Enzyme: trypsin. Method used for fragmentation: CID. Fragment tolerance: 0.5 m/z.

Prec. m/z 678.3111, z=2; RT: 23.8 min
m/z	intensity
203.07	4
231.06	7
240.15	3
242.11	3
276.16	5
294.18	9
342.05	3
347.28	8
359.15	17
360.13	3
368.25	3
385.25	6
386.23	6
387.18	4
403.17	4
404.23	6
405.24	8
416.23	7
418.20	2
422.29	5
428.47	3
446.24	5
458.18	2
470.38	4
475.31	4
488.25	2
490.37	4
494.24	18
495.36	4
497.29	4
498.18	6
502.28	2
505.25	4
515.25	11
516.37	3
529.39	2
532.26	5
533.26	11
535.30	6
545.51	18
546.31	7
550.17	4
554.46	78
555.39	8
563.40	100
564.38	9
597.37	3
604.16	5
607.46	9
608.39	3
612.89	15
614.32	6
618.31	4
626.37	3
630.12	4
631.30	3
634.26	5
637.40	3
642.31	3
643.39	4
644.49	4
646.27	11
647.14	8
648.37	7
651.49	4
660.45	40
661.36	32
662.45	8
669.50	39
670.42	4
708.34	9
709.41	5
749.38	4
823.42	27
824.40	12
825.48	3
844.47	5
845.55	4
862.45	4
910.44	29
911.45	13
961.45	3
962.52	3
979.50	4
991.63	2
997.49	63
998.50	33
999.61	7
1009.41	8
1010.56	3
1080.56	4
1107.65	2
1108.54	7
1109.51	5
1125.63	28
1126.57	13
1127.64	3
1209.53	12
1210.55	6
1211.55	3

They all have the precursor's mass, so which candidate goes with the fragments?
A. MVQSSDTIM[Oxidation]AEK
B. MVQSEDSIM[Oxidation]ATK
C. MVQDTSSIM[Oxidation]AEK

The answer is A. Count the b and y ions that match: 21 for A, 10 for B and 16 for C.

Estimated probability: 99%
Fragment annotation: a2 at 203.07; b2 at 231.06; y2 at 276.16; y3 at 347.28; b3 at 359.15; b3+i at 360.13; a4 at 418.20; b4 at 446.24; y4 at 494.24; y4+i at 495.36; a5 at 505.25; b5-H2O at 515.25; b5 at 533.26; y10-H2O²⁺ at 554.46; y10²⁺ at 563.40; y5 at 607.46; y5+i at 608.39; y11²⁺ at 612.89; prec-H2O²⁺ at 669.50; y6 at 708.34; y6+i at 709.41; b7 at 749.38; y7 at 823.42; y7+i at 824.40; b8-H2O at 844.47; b8 at 862.45; y8 at 910.44; y8+i at 911.45; y9-H2O at 979.50; y9 at 997.49; y9+i at 998.50; b9 at 1009.41; b9+i at 1010.56; b10 at 1080.56; y10-NH3 at 1108.54; y10-NH3+i at 1109.51; y10 at 1125.63; y10+i at 1126.57; b11 at 1209.53; b11+i at 1210.55